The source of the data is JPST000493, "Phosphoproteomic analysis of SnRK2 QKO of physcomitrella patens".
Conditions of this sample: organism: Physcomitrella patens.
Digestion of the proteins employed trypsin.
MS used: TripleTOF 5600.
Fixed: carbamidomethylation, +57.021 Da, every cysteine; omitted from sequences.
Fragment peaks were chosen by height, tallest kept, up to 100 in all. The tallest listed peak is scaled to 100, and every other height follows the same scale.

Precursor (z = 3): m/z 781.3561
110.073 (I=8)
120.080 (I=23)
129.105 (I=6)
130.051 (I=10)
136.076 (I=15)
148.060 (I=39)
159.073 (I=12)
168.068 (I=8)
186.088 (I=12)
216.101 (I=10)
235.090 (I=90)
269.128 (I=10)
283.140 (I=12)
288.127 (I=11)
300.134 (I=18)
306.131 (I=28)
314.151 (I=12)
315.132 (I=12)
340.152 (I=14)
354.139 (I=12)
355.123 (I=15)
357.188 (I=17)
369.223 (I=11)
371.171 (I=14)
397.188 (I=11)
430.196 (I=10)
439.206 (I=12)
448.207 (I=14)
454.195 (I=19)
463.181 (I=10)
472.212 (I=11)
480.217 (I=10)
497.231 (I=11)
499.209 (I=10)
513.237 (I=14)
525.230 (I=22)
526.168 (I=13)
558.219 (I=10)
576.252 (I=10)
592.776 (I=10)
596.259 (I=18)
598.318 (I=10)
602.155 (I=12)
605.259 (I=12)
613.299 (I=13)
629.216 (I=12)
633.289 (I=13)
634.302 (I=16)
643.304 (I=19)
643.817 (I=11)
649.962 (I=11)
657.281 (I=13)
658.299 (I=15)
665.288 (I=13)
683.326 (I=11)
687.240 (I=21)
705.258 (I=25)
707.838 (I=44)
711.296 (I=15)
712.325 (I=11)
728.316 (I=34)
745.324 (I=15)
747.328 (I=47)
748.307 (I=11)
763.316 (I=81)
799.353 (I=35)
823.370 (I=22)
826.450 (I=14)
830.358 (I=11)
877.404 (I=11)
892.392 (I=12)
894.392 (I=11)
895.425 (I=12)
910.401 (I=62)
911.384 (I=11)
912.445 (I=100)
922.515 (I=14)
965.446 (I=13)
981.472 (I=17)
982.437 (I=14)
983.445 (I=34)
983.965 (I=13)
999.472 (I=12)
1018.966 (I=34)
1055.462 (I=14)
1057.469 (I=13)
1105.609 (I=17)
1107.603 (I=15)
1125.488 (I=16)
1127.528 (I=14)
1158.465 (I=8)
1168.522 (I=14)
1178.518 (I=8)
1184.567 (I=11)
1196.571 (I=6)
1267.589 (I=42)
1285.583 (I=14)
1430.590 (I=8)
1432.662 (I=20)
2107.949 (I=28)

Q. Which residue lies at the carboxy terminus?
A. E, glutamate.

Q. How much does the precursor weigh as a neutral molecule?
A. 2341.046 Da, from (m/z − 1.00728) × 3.

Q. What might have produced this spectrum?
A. ALGDANADAISQGTFYGGGQAAASE [high, 99%]

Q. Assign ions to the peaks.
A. 912.45 b10; 235.09 y2; 910.40 y10; 747.33 y9; 1267.59 b14-18; 148.06 y1; 799.35 b9; 728.32 b8; 2107.95 b23; 306.13 y3; 120.08 F immonium; 525.23 b6-17; 1432.66 b15; 596.26 b7-17; 981.47 b11-18; 136.08 Y immonium; 711.30 b8-17; 1127.53 b12; 982.44 b11-17; 1285.58 b14; 448.21 y5; 1057.47 y11; 613.30 b7; 633.29 y7; 892.39 y10-18; 186.09 int. AN; 895.43 b10-17; 999.47 b11; 1184.57 b13; 130.05 y1-18; 430.20 y5-18; 576.25 y6; 1430.59 y15

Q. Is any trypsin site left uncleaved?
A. Count: 0.

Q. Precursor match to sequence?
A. The error is +0.3 ppm relative to the theoretical m/z of 781.3559.